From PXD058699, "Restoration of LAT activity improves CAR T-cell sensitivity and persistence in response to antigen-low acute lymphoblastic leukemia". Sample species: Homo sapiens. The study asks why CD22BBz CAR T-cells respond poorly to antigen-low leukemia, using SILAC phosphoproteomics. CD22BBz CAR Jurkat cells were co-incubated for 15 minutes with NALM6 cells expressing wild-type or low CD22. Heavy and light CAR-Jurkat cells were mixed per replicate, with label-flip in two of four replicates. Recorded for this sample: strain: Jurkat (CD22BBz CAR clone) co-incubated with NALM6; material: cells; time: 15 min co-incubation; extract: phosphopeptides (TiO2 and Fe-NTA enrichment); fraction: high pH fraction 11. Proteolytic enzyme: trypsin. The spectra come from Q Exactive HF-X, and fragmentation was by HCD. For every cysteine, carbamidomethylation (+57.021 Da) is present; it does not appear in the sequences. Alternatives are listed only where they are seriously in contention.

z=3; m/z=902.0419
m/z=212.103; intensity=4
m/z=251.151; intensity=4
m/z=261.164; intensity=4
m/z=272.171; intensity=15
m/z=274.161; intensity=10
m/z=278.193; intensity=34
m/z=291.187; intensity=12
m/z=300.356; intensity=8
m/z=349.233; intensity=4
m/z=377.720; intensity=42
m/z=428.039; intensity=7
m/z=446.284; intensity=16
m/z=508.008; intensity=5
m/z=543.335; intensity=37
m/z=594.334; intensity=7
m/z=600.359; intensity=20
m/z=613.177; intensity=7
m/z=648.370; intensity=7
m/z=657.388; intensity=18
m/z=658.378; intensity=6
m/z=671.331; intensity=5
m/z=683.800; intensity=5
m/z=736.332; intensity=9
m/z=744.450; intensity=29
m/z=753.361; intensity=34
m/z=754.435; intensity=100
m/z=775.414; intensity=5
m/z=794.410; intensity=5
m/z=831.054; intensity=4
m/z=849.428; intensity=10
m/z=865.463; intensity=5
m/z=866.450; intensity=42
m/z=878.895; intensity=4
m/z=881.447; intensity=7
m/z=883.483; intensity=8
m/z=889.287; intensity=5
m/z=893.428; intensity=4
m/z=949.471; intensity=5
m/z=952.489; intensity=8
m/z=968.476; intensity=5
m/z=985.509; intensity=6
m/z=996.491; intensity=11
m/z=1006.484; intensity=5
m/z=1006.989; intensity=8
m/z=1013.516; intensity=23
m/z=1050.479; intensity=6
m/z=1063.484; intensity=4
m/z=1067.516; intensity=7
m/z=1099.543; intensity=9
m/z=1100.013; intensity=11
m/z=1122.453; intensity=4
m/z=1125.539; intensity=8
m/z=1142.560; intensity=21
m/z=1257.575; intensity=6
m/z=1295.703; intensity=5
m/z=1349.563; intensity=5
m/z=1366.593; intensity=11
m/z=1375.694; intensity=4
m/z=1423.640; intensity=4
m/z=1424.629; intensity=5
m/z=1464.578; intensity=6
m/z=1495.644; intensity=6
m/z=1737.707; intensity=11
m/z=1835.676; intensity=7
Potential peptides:
#1 QR[Label:13C(6)]PSYDIFEDS[Phospho]DDS[Phospho]EPGGPPAPR[Label:13C(6)]	secure, 99%
Mods: a heavy SILAC label on R2, phosphorylation on S11, phosphorylation on S14 and a heavy SILAC label on R23 | Matched intensity: 69% | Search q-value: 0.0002
Fragment annotation:
m/z=212.103; intensity=4; id=internal PGG
m/z=251.151; intensity=4; id=n/a
m/z=261.164; intensity=4; id=y2-NH3
m/z=272.171; intensity=15; id=y5++
m/z=274.161; intensity=10; id=b2-NH3
m/z=278.193; intensity=34; id=y2
m/z=291.187; intensity=12; id=b2
m/z=300.356; intensity=8; id=n/a
m/z=349.233; intensity=4; id=y3
m/z=377.720; intensity=42; id=y8++
m/z=428.039; intensity=7; id=n/a
m/z=446.284; intensity=16; id=y4
m/z=508.008; intensity=5; id=n/a
m/z=543.335; intensity=37; id=y5
m/z=594.334; intensity=7; id=n/a
m/z=600.359; intensity=20; id=y6
m/z=613.177; intensity=7; id=n/a
m/z=648.370; intensity=7; id=n/a
m/z=657.388; intensity=18; id=y7
m/z=658.378; intensity=6; id=n/a
m/z=671.331; intensity=5; id=n/a
m/z=683.800; intensity=5; id=n/a
m/z=736.332; intensity=9; id=b6-NH3
m/z=744.450; intensity=29; id=n/a
m/z=753.361; intensity=34; id=b6
m/z=754.435; intensity=100; id=y8
m/z=775.414; intensity=5; id=n/a
m/z=794.410; intensity=5; id=n/a
m/z=831.054; intensity=4; id=n/a
m/z=849.428; intensity=10; id=b7-NH3
m/z=865.463; intensity=5; id=y9-H2O
m/z=866.450; intensity=42; id=b7
m/z=878.895; intensity=4; id=n/a
m/z=881.447; intensity=7; id=n/a
m/z=883.483; intensity=8; id=y9
m/z=889.287; intensity=5; id=n/a
m/z=893.428; intensity=4; id=n/a
m/z=949.471; intensity=5; id=n/a
m/z=952.489; intensity=8; id=y10-H3PO4
m/z=968.476; intensity=5; id=n/a
m/z=985.509; intensity=6; id=n/a
m/z=996.491; intensity=11; id=b8-NH3
m/z=1006.484; intensity=5; id=n/a
m/z=1006.989; intensity=8; id=n/a
m/z=1013.516; intensity=23; id=b8
m/z=1050.479; intensity=6; id=y10
m/z=1063.484; intensity=4; id=n/a
m/z=1067.516; intensity=7; id=y11-H3PO4
m/z=1099.543; intensity=9; id=n/a
m/z=1100.013; intensity=11; id=n/a
m/z=1122.453; intensity=4; id=n/a
m/z=1125.539; intensity=8; id=b9-NH3
m/z=1142.560; intensity=21; id=b9
m/z=1257.575; intensity=6; id=b10
m/z=1295.703; intensity=5; id=n/a
m/z=1349.563; intensity=5; id=y13-H3PO4
m/z=1366.593; intensity=11; id=n/a
m/z=1375.694; intensity=4; id=n/a
m/z=1423.640; intensity=4; id=n/a
m/z=1424.629; intensity=5; id=n/a
m/z=1464.578; intensity=6; id=y14-H3PO4
m/z=1495.644; intensity=6; id=n/a
m/z=1737.707; intensity=11; id=n/a
m/z=1835.676; intensity=7; id=n/a